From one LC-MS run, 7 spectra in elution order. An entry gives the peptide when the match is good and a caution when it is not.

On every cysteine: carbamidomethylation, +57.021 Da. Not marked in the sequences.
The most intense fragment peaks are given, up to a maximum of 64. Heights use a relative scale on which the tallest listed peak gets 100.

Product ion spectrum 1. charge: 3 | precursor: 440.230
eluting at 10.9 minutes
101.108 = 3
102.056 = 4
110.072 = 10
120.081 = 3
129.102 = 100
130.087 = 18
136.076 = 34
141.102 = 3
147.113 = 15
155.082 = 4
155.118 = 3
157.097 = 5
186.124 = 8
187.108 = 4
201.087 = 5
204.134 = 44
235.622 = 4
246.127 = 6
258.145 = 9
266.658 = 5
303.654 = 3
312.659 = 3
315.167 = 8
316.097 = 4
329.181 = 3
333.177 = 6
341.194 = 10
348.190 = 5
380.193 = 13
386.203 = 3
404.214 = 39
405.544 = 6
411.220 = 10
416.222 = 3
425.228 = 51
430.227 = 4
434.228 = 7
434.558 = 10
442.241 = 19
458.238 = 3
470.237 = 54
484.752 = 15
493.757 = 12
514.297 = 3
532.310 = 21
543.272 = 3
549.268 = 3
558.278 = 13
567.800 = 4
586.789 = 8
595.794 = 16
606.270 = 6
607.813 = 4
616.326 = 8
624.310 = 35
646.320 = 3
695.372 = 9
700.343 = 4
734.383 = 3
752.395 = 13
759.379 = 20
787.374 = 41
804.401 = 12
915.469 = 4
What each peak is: {"y1 +K": 147.113, "y2 +G": 204.134, "y3 +E": 333.177, "y4 +A": 404.214, "y5 +K": 532.310, "y5++": 266.658, "y6 +Y": 695.372, "y6++": 348.190, "y7 +G": 752.395, "y8++ +P": 425.228, "y10++ +RE": 567.800, "y11++ +P": 616.326, "y11+++": 411.220, "b3 +SPR": 341.194, "b4 +E": 470.237, "b4++": 235.622, "b6 +PG": 624.310, "b6++": 312.659, "b7 +Y": 787.374, "b8 +K": 915.469, "b8++": 458.238, "b9++ +A": 493.757, "b10++ +E": 558.278, "b11++ +G": 586.789, "y1-H2O": 129.102, "y1-NH3": 130.087, "y2-H2O": 186.124, "y2-NH3": 187.108, "y3-H2O": 315.167, "y4-H2O": 386.203, "y5-H2O": 514.297, "y5-NH3++": 258.145, "y7-H2O": 734.383, "y8-H2O++": 416.222, "y11-NH3++": 607.813, "b6-H2O++": 303.654, "b9-H2O++": 484.752, "a2": 157.097, "a4": 442.241, "a7": 759.379, "precursor-H2O+++": 434.228, "precursor-NH3+++": 434.558, "int. PG": 155.082, "int. AE": 201.087, "int. KAE": 329.181, "int. PGYKAE": 646.320, "int. PREPGY": 700.343, "immonium K": 101.108, "immonium E": 102.056, "immonium Y": 136.076}
Candidate sequences:
- SPREPGYKAEGK [99%]
Elemental formula: C57H91N17O19

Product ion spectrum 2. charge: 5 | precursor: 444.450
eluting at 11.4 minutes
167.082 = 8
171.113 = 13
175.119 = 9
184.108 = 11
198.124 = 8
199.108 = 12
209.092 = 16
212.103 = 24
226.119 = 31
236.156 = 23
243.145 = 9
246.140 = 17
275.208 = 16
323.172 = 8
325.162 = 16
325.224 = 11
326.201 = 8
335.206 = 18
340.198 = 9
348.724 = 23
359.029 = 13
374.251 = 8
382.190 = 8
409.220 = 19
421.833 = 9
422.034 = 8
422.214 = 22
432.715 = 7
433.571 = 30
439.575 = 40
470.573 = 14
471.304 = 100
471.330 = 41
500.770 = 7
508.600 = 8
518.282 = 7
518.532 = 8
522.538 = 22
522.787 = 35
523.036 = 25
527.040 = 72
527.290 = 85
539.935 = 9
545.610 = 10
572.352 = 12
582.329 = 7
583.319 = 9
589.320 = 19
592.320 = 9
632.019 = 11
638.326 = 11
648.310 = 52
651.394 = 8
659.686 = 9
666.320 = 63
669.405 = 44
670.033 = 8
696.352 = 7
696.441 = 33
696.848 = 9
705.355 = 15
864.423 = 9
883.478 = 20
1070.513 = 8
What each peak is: {"y2 +KK": 275.208, "y4 +PV": 471.330, "y6 +PQ": 696.441, "y6++": 348.724, "y10++": 592.320, "y15++": 883.478, "y15+++": 589.320, "y16+++ +K": 632.019, "y17+++ +N": 670.033, "y18^5 +P": 421.833, "y10-H2O++": 583.319, "y18^5 isotope": 422.034}
Candidate sequences:
- IPNKPTQQKDDKEPQPVKK [90%]
Elemental formula: C97H164N28O31

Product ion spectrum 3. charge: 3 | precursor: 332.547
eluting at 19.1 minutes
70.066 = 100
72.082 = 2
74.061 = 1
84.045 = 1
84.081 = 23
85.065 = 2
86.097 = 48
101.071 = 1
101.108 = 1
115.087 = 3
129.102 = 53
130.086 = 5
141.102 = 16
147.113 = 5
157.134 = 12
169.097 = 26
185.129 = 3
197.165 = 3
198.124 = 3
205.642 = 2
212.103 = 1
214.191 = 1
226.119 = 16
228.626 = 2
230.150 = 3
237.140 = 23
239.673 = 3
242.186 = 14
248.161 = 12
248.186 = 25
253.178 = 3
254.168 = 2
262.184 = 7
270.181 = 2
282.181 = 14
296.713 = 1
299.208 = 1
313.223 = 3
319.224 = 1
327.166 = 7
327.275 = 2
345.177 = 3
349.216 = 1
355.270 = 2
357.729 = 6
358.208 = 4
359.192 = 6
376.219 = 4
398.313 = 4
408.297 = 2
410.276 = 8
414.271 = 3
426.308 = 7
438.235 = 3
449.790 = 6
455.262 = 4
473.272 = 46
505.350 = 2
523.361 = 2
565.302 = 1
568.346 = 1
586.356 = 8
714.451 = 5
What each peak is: {"y1 +K": 147.113, "y1++": 74.061, "y2 +T": 248.161, "y3 +Q": 376.219, "y4 +P": 473.272, "y4++": 237.140, "y5 +I": 586.356, "y6 +K": 714.451, "y6++": 357.729, "y7++ +L": 414.271, "y8++ +A": 449.790, "b2 +PA": 169.097, "b3 +L": 282.181, "b4 +K": 410.276, "b4++": 205.642, "b5 +I": 523.361, "b5++": 262.184, "y1-H2O": 129.102, "y1-NH3": 130.086, "y2-H2O": 230.150, "y3-H2O": 358.208, "y3-NH3": 359.192, "y4-H2O": 455.262, "y4-NH3++": 228.626, "y5-H2O": 568.346, "y6-NH3++": 349.216, "b5-H2O": 505.350, "b5-H2O++": 253.178, "a2": 141.102, "int. AL-CO": 157.134, "int. AL": 185.129, "int. PQ-CO": 198.124, "int. LK-CO": 214.191, "int. PQ": 226.119, "int. LK": 242.186, "int. ALK": 313.223, "int. PQT": 327.166, "int. LKI": 355.270, "int. ALKI": 426.308, "immonium P": 70.066, "immonium Q-NH3": 84.045, "immonium K-NH3": 84.081, "immonium L/I": 86.097, "immonium Q": 101.071, "immonium K": 101.108}
Candidate sequences:
- PALKIPQTK [99%]
Elemental formula: C46H82N12O12

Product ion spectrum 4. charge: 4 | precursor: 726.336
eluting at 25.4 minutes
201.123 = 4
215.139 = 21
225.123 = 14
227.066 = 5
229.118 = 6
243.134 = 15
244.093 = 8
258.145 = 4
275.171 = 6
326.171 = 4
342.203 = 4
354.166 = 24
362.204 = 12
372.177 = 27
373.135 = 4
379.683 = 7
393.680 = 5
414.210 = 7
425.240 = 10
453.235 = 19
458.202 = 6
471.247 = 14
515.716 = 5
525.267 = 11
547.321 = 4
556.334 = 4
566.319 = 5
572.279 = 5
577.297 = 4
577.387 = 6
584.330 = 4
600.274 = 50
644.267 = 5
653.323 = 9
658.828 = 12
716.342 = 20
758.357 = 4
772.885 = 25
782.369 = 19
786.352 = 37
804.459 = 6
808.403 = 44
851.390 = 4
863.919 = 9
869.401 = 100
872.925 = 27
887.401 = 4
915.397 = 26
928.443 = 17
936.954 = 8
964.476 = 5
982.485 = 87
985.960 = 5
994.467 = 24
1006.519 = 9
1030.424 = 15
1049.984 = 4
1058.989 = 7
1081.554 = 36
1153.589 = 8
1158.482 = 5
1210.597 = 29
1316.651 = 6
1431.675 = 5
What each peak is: {"y2 +QK": 275.171, "y5 +SGK": 547.321, "y7 +KE": 804.459, "y9 +SD": 1006.519, "y10 +F": 1153.589, "y10++": 577.297, "y11 +Y": 1316.651, "y11++": 658.828, "y12 +D": 1431.675, "y12++": 716.342, "y13++ +L": 772.885, "y14++ +A": 808.403, "y15++ +E": 872.925, "y16++ +Q": 936.954, "y17++ +D": 994.467, "y18++ +E": 1058.989, "b4": 414.210, "b6 +GE": 600.274, "b7 +W": 786.352, "b7++": 393.680, "b8 +E": 915.397, "b8++": 458.202, "b9 +D": 1030.424, "b9++": 515.716, "b10 +Q": 1158.482, "b11++ +E": 644.267, "y2-NH3": 258.145, "y15-H2O++": 863.919, "y16-NH3++": 928.443, "y17-NH3++": 985.960, "y18-H2O++": 1049.984, "a6": 572.279, "a7": 758.357, "a8": 887.401, "int. LD-CO": 201.123, "int. LD": 229.118, "int. DQ": 244.093, "int. EDQ": 373.135}
Candidate sequences:
- GRAEGEWEDQEALDYFSDKESGKQK [99%]
Elemental formula: C124H184N34O47

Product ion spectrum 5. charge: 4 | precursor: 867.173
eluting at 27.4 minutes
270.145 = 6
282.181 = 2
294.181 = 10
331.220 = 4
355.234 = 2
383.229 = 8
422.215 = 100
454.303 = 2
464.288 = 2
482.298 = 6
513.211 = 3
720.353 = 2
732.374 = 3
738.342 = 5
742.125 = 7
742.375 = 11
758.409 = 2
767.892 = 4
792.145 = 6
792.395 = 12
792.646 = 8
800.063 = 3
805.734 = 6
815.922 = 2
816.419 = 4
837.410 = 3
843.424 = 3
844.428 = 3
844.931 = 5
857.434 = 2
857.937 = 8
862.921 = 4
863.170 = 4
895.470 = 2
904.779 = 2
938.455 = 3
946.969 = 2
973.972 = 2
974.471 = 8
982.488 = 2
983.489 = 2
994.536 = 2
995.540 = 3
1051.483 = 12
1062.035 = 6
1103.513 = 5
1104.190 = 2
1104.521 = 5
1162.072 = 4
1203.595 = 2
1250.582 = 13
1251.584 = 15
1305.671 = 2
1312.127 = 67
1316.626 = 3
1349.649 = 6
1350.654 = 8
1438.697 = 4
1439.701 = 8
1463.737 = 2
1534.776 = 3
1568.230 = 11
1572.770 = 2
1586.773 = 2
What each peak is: {"y2 +RR": 331.220, "y6": 843.424, "y6++": 422.215, "y17++": 946.969, "y18++ +A": 982.488, "y22+++": 805.734, "y25+++ +PAE": 904.779, "b11": 1051.483, "b14 +PPA": 1316.626, "b27++": 1312.127, "b31++": 1568.230, "y17-NH3++": 938.455, "y18-NH3++": 973.972, "precursor-NH3++++": 862.921, "int. WDPN": 513.211, "precursor-NH3++++ isotope": 863.170}
Candidate sequences:
- AGGDAEPRPAEPPAWAGGARPGPGVWDPNWDRR [60%]
- none of these [40%]

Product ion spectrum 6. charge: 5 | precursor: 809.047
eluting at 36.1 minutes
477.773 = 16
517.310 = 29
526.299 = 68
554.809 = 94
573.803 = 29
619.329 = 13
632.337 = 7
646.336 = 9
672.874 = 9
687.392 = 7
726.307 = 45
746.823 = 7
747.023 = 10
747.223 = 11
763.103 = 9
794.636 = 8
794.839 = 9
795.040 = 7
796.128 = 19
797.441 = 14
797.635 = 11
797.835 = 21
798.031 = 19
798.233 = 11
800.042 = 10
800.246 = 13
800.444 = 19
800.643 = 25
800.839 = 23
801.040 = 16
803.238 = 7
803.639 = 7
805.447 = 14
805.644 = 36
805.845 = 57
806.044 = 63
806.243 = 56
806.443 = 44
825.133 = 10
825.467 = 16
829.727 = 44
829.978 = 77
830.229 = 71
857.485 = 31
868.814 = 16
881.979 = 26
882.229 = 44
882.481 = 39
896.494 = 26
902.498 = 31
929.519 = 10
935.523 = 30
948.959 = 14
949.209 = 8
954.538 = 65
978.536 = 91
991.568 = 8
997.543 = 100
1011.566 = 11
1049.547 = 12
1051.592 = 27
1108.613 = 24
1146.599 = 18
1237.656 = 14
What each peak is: {"y5": 517.310, "y6 +D": 632.337, "y8 +PK": 857.485, "y9 +P": 954.538, "y9++": 477.773, "y10 +P": 1051.592, "y10++": 526.299, "y11 +G": 1108.613, "y11++": 554.809, "y12 +E": 1237.656, "y12++": 619.329, "y34^5": 746.823, "b6": 726.307, "b18+++": 687.392, "b20+++ +NL": 763.103, "b21+++ +V": 796.128, "b22+++ +S": 825.133, "b23+++ +M": 868.814, "b24+++ +T": 902.498, "b25+++ +V": 935.523, "b26+++ +E": 978.536, "b27+++ +G": 997.543, "precursor-H2O^5": 805.447, "precursor-NH3^5": 805.644, "y34^5 isotope": 747.023, "y34^5 2nd isotope": 747.223, "precursor-NH3^5 isotope": 805.845, "precursor-NH3^5 2nd isotope": 806.044, "precursor-NH3^5 3rd isotope": 806.243, "b22+++ isotope": 825.467}
Candidate sequences:
- [Gln->pyro-Glu]-QAEREEKRVLGLVLLRGENLVSMTVEGPPPKDTGIAR [90%]
Elemental formula: C175H298N52O55S

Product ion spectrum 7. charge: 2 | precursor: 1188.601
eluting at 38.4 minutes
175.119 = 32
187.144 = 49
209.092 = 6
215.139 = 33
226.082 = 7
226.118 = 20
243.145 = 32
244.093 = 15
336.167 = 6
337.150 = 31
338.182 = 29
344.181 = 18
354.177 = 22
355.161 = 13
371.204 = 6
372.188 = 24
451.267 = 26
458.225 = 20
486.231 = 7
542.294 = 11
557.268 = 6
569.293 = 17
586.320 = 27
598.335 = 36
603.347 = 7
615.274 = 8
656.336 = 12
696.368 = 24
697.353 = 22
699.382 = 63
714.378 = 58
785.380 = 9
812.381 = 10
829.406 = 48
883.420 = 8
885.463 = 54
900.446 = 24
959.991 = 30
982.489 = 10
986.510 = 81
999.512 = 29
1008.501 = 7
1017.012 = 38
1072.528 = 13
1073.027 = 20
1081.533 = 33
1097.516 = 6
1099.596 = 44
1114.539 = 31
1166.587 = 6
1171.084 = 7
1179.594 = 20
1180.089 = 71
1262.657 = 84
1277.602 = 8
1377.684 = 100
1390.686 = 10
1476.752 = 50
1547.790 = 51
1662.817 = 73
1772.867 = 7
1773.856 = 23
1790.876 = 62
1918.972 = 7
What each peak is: {"y1 +R": 175.119, "y2 +Y": 338.182, "y3 +L": 451.267, "y4 +F": 598.335, "y5 +T": 699.382, "y6 +W": 885.463, "y7 +T": 986.510, "y8 +L": 1099.596, "y9 +Y": 1262.657, "y10 +D": 1377.684, "y11 +V": 1476.752, "y12 +A": 1547.790, "y13 +D": 1662.817, "y14 +Q": 1790.876, "y15 +K": 1918.972, "y15++": 959.991, "y16++ +N": 1017.012, "y17++ +E": 1081.533, "b2 +TI": 215.139, "b3 +E": 344.181, "b4 +N": 458.225, "b5 +K": 586.320, "b6 +Q": 714.378, "b7 +D": 829.406, "b8 +A": 900.446, "b9 +V": 999.512, "b10 +D": 1114.539, "b11 +Y": 1277.602, "b12 +L": 1390.686, "y14-H2O": 1772.867, "y14-NH3": 1773.856, "y16-NH3++": 1008.501, "y17-H2O++": 1072.528, "y17-NH3++": 1073.027, "b5-NH3": 569.293, "b6-H2O": 696.368, "b6-NH3": 697.353, "b7-NH3": 812.381, "b8-NH3": 883.420, "b9-NH3": 982.489, "b10-NH3": 1097.516, "a2": 187.144, "precursor-H2O++": 1179.594, "precursor-NH3++": 1180.089, "int. EN-H2O": 226.082, "int. NK": 243.145, "int. EN": 244.093, "int. ENK-H2O": 354.177, "int. NKQ": 371.204, "int. ENK": 372.188, "int. NKQD": 486.231}
Candidate sequences:
- TIENKQDAVDYLTWTFLYR [99%]
Elemental formula: C110H162N26O33

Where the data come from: Taxonomy: Homo sapiens. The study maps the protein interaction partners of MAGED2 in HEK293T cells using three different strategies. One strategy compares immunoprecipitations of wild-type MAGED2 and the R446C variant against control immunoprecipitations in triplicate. Sample details: strain: HEK293T; material: cells; treatment: MAGED2 R446C bait; genotype: MAGED2 R446C. Protease used: trypsin. Fragmentation technique: HCD.